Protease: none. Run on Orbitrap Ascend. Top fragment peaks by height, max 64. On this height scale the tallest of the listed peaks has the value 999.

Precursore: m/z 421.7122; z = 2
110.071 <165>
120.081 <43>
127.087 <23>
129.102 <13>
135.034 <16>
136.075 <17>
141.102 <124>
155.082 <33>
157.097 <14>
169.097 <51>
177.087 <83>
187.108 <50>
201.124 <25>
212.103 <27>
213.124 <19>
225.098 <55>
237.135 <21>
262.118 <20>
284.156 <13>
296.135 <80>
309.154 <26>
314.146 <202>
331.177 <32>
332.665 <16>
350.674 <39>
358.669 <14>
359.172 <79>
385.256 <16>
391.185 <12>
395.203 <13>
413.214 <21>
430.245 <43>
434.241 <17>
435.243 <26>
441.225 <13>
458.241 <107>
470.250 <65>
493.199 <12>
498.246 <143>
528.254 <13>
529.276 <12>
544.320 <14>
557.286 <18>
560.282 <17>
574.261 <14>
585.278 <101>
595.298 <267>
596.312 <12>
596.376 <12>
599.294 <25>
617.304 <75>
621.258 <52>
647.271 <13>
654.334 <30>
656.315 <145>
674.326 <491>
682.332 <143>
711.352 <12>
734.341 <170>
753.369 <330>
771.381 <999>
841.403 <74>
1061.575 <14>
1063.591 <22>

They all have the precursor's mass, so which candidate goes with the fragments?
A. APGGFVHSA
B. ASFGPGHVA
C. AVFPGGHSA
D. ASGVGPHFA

Choose A, APGGFVHSA.

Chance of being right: 99%
What each peak is: 110.07 = H immonium | 120.08 = F immonium | 127.09 = internal PG-CO | 141.10 = a2 | 155.08 = internal PG | 169.10 = b2 | 177.09 = y2 | 212.10 = internal PGG | 225.10 = internal HS | 237.14 = internal VH | 262.12 = internal GGF | 296.14 = y3-H2O | 309.15 = y6++ | 314.15 = y3 | 359.17 = internal PGGF | 395.20 = y4-H2O | 413.21 = y4 | 441.23 = internal GFVH | 458.24 = internal PGGFV | 529.28 = b6 | 560.28 = y5 | 595.30 = internal PGGFVH | 599.29 = y6-H2O | 617.30 = y6 | 656.32 = y7-H2O | 674.33 = y7 | 753.37 = b8 | 771.38 = y8